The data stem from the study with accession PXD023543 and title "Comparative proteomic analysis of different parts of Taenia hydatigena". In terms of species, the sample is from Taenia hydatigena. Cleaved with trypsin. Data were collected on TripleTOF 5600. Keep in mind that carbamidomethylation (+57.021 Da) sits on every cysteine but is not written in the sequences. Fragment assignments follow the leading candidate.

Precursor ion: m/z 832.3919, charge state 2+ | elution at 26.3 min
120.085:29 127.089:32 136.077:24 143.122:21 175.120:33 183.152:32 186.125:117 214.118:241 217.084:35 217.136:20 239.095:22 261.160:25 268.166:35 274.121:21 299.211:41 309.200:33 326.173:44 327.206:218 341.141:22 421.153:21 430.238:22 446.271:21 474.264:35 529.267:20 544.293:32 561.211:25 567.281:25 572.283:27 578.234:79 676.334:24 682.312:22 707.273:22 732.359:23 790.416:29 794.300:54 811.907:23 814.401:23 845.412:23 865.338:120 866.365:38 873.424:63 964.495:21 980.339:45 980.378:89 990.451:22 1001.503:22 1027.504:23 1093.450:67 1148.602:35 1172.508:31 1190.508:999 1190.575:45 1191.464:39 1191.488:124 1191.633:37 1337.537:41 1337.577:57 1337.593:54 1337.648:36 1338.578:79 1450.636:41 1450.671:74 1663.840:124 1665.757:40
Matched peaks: {"y1 +R": 175.120, "y4 +NCE": 578.234, "y5 +E": 707.273, "y6 +S": 794.300, "y7 +A": 865.338, "y8 +D": 980.378, "y9 +I": 1093.450, "y10 +P": 1190.508, "y11 +F": 1337.577, "y12 +L": 1450.671, "b2 +NV": 214.118, "b3 +L": 327.206, "b4 +F": 474.264, "y4-NH3": 561.211, "y10-H2O": 1172.508, "a2": 186.125, "a3": 299.211, "int(SE)": 217.084, "int(LF)": 261.160, "int(PID)": 326.173, "y11 13C": 1338.578}
Proposed sequence: NVLFPIDASENCER (99%)
Formula: C70H110N20O25S; Monoisotopic mass: 1662.7672 Da; Precursor mass error: +1.2 ppm; Matched intensity: 63%; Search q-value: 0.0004; Neutral mass: 1662.769 Da